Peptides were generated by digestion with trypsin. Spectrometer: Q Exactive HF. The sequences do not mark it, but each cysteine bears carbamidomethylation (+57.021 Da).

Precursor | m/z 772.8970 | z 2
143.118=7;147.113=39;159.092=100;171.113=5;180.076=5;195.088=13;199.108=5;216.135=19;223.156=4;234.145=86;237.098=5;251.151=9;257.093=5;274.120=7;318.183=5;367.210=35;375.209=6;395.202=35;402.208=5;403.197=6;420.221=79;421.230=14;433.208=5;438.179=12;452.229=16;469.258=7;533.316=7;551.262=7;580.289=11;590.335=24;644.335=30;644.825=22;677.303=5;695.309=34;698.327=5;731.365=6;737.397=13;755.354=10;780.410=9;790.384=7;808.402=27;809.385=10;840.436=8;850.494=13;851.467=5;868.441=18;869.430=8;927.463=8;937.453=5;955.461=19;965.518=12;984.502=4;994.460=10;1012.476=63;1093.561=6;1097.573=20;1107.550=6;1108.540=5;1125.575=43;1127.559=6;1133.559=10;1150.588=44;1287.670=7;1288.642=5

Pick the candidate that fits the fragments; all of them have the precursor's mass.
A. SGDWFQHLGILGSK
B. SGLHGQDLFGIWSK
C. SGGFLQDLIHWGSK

SGLHGQDLFGIWSK, listed as B. Count the b and y ions that match: 2 for A, 20 for B and 2 for C.

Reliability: high, 99%
Ions assigned: 143.118 is GL-28 internal; 147.113 is y1; 159.092 is imm(W); 171.113 is GL internal; 195.088 is HG internal; 216.135 is y2-18; 223.156 is LH-28 internal; 234.145 is y2; 251.151 is LH internal; 274.120 is WS internal; 318.183 is LFG internal; 367.210 is a4; 395.202 is b4; 402.208 is y3-18; 403.197 is y3-17; 420.221 is y3; 433.208 is DLFG internal; 452.229 is b5; 533.316 is y4; 580.289 is b6; 590.335 is y5; 644.335 is y11^2+; 677.303 is b7-18; 695.309 is b7; 737.397 is y6; 790.384 is b8-18; 808.402 is b8; 850.494 is y7; 937.453 is b9-18; 955.461 is b9; 965.518 is y8; 994.460 is b10-18; 1012.476 is b10; 1093.561 is y9; 1097.573 is a11; 1107.550 is b11-18; 1108.540 is b11-17; 1125.575 is b11; 1133.559 is y10-17; 1150.588 is y10; 1287.670 is y11